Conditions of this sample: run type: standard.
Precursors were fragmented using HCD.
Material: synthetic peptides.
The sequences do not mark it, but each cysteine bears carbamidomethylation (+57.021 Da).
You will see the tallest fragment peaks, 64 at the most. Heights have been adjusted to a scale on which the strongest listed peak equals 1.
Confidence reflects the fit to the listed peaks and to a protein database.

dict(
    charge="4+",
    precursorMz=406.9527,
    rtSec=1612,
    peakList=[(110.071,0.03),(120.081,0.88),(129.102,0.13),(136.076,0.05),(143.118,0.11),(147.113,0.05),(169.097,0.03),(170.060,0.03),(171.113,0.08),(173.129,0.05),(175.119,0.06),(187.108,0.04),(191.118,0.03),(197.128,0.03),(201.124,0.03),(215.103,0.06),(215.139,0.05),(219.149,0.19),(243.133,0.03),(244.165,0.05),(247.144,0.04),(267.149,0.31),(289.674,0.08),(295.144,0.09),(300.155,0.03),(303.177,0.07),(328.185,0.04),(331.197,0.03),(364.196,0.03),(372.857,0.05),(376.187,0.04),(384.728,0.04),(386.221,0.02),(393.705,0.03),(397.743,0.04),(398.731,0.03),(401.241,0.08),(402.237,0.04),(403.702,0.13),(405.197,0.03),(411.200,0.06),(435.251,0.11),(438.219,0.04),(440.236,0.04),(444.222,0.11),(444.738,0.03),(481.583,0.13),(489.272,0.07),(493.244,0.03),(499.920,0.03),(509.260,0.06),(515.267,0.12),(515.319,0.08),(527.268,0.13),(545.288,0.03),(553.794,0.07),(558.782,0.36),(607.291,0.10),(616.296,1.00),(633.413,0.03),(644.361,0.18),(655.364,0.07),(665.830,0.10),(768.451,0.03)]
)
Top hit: FFVDSCTLKSHQR (99%)
PTMs: only the fixed ones
Molecular formula: C71H109N21O21S
Calculated mass: 1623.7828 Da
Intensity explained: 69%
Neutral mass: 1623.782 Da
Order taken from the database: none
Labelled peaks: 110.07 (immonium H), 120.08 (immonium F), 175.12 (y1), 187.11 (internal VD-CO), 197.13 (internal TL-H2O), 215.10 (internal VD), 215.14 (internal TL), 219.15 (internal FV-CO), 247.14 (internal FV), 267.15 (a2), 295.14 (b2), 303.18 (y2), 328.19 (y5^2+), 372.86 (y9^3+), 384.73 (y6^2+), 411.20 (y10^3+), 435.25 (y7^2+), 440.24 (y3), 444.22 (y11^3+), 493.24 (y12^3+), 509.26 (y4-H2O), 515.27 (y8^2+), 527.27 (y4), 558.78 (y9^2+), 607.29 (y10-H2O^2+), 616.30 (y10^2+), 655.36 (y5), 665.83 (y11^2+), 768.45 (y6)